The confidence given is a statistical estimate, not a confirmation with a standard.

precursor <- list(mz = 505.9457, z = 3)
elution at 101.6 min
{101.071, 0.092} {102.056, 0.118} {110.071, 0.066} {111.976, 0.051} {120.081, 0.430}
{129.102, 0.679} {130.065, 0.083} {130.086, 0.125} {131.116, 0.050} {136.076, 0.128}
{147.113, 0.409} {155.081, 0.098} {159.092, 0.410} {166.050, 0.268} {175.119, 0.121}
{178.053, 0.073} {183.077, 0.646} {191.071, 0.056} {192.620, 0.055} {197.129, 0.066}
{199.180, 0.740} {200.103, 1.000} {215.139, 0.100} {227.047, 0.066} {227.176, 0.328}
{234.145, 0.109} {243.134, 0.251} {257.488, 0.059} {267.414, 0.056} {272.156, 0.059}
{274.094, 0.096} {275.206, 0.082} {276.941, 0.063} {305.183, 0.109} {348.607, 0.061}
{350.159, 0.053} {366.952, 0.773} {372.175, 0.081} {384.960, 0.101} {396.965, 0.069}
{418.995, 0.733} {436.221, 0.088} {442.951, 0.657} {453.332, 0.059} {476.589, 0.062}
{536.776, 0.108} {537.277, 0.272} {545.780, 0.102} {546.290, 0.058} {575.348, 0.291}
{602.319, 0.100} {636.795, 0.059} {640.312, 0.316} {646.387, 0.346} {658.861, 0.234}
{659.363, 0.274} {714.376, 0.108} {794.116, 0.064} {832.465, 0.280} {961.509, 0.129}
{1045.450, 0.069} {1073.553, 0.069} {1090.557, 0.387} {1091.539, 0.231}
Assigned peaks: 147.113 y1 +K, 275.206 y2 +K, 575.348 y5 +NSV, 646.387 y6 +A, 832.465 y7 +W, 961.509 y8 +E, 1090.557 y9 +E, 545.780 y9^2+, 602.319 y10^2+ +I, 658.861 y11^2+ +L, 200.103 b2 +AQ, 129.102 y1-H2O, 130.086 y1-NH3, 536.776 y9-H2O^2+, 714.376 y12-NH3^2+, 183.077 b2-NH3, 372.175 internal IEE, 101.071 imm Q, 102.056 imm E, 159.092 imm W, 659.363 y11^2+ M+1
Leading candidate: AQLIEEWANSVKK (very high, 99%)
Modified residues: none; Theoretical neutral mass: 1514.8093 Da; Matched intensity: 45%; Backbone bonds with an ion: 9 of 12; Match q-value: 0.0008; Protein: Neuroserpin (Serpini1, O35684); Position in protein: 273-285; Organism: Mus musculus; Measured neutral mass: 1514.815 Da

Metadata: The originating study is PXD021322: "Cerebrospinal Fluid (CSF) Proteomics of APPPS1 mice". The biological source of the sample is Mus musculus. The sample: material: cerebrospinal fluid; time: adult. Digestion was done with trypsin. Peptides were fragmented with HCD and the spectra were recorded on Q Exactive.